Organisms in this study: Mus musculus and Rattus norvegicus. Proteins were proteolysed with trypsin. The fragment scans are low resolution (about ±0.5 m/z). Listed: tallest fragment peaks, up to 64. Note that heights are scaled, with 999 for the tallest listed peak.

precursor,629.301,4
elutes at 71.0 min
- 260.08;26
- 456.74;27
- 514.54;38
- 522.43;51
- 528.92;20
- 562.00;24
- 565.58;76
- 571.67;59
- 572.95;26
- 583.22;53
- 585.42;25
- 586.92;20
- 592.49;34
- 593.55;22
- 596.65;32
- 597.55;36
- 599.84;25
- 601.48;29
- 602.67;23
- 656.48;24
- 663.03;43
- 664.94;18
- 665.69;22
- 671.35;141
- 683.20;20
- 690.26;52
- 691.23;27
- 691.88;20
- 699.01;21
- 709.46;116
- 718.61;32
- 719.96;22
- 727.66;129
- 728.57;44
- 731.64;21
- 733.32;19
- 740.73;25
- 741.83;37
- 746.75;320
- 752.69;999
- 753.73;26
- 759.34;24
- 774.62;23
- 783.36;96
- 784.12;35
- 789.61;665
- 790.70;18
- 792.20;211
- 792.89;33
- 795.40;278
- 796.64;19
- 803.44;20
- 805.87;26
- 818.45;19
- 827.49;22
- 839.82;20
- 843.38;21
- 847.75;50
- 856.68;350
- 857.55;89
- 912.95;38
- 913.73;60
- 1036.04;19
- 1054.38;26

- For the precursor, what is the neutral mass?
  The calculation (m/z − 1.00728) × 4 returns 2513.175 Da.

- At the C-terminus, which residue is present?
  Lysine (K).

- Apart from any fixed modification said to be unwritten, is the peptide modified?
  Yes (carbamidomethylation on C10).

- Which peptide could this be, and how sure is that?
  MQEDWIEEEC(+57.02)HRVEAQLALK (high)

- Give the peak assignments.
  y11(2+) (663.03), y16(3+) (671.35), b5 (690.26), b5 isotope (691.23), y17(3+) (709.46), y12(2+) (727.66), y18(3+) or b18(3+) (752.69), y13-17(2+) or y13-18(2+) (783.36), y13(2+) (792.20), y19(3+) (795.40), b6 (803.44), y14(2+) (856.68), y15(2+) (912.95)